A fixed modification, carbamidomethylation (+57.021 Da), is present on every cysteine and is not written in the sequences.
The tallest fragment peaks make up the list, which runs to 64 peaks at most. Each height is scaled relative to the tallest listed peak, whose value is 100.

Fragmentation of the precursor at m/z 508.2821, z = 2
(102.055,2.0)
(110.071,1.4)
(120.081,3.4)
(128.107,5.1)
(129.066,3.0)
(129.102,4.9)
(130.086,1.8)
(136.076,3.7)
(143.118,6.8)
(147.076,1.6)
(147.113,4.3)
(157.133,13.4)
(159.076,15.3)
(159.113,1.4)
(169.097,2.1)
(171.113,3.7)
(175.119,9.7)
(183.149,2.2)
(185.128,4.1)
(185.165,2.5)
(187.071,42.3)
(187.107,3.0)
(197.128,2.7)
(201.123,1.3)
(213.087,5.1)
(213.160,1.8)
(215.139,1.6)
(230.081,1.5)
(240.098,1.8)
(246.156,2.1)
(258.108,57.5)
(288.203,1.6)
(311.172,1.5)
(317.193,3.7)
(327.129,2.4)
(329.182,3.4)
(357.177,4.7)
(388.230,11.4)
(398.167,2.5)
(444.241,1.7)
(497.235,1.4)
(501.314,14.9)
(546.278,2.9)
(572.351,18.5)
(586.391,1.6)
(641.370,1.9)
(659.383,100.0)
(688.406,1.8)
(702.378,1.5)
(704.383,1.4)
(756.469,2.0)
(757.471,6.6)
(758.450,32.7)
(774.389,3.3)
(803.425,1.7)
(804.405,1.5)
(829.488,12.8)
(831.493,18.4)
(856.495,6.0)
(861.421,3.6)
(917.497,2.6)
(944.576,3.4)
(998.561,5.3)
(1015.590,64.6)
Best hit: DAAVSAIAAAR, 0.99
Error: +3.8 ppm; Explained intensity: 66%; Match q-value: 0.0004; Order taken from the database: D1-A2
What each peak is: y1 (175.119) | y2 (246.156) | y3 (317.193) | y4 (388.230) | y5 (501.314) | y6 (572.351) | y7 (659.383) | y8 (758.450) | y9 (829.488) | b2 (187.071) | b3 (258.108) | b4 (357.177) | y7-18 (641.370) | b3-18 (240.098) | b6-18 (497.235) | a2 (159.076) | a4 (329.182) | int AV-28 (143.118) | int AI-28 (157.133) | int VS-28 (159.113) | int VS-18 (169.097) | int AV (171.113) | int AI (185.128) | int VS (187.107)

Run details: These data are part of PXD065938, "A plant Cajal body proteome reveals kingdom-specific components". Organism(s): Nicotiana benthamiana. Sample details: material: leaf nuclear fractions and isolated Cajal bodies; extract: fluorescence-activated sorted nuclei and particles, crosslink reversed; method: label-free, Orbitrap Exploris 480, top20 HCD; pooled peak list. The protein sample was treated with trypsin for digestion. Where isotope peaks gave a fragment's charge, it was converted to its singly charged m/z.